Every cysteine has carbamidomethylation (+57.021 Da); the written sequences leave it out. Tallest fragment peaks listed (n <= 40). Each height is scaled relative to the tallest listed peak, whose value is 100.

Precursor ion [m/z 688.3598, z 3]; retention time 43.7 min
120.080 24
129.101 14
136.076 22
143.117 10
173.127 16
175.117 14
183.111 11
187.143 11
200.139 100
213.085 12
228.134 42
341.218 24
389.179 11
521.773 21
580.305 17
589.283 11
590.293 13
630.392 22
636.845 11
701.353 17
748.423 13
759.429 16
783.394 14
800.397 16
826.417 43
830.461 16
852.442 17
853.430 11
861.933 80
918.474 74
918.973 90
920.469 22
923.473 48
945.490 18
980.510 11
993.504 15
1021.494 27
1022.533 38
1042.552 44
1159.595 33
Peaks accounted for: 175.117 -> y(1) +R, 852.442 -> y(6), 923.473 -> y(7) +A, 1022.533 -> y(8) +V, 1159.595 -> y(9) +H, 580.305 -> y(9)++, 636.845 -> y(10)++ +I, 826.417 -> y(13)++ +SYE, 861.933 -> y(14)++ +A, 918.474 -> y(15)++ +L, 228.134 -> b(2) +NL, 341.218 -> b(3) +L, 200.139 -> a(2), 136.076 -> Imm-Y, 918.973 -> y(15)++ iso1
Peptide call: NLLASYEIHVAHYYLTR 0.99
Modified residues: none | Elemental formula: C96H143N25O26 | Monoisotopic mass: 2062.0636 Da | Error: -2.9 ppm | Share of listed intensity explained: 61% | Bonds covered: 9 of 16 | Order taken from the database: N1-L2, S5-E7, H12-T16

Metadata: enzyme=trypsin. How were the spectra acquired? On LTQ Orbitrap Elite, using HCD.